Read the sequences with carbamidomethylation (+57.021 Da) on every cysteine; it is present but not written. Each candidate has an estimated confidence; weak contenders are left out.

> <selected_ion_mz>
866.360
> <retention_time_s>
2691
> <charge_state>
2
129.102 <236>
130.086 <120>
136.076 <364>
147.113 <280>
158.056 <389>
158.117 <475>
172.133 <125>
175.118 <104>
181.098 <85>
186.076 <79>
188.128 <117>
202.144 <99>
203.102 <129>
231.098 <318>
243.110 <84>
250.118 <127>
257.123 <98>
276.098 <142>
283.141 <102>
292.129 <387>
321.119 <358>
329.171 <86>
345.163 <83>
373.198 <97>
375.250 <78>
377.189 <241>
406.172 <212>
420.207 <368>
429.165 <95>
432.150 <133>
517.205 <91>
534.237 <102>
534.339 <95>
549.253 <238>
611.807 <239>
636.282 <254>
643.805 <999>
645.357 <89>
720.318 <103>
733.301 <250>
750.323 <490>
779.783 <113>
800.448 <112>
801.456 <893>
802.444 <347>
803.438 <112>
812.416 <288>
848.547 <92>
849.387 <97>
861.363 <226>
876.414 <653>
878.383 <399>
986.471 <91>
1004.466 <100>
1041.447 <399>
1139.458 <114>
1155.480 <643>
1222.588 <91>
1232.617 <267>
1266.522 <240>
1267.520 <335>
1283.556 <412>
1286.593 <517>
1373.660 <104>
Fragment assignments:
  129.102 y1-18
  130.086 y1-17
  136.076 imm Y
  147.113 y1
  158.056 b1
  321.119 b2
  406.172 internal-QNY
  420.207 y4
  432.150 b3-17
  549.253 y5
  636.282 y6
  733.301 y7-17
  750.323 y7
  861.363 y8-17
  878.383 y8
  1041.447 y9
  1155.480 y10
  1266.522 y11-17
  1267.520 y11-17 iso1
  1283.556 y11
Possible peptides: {"[Carbamyl]-NYQQNYQNSESGEK": 0.99}
Mods: carbamylation on the N-terminus | Chemical formula: C70H102N22O30 | Theoretical neutral mass: 1730.7132 Da | Explained intensity: 42% | Observed mass: 1730.705 Da

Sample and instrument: Source organism: Homo sapiens. Sample details: run type: fraction series; strain: HEK293; material: cells; dose: 250 µg peptide; fraction: 01. Proteolysis was carried out with trypsin. The peptide ions were fragmented by HCD.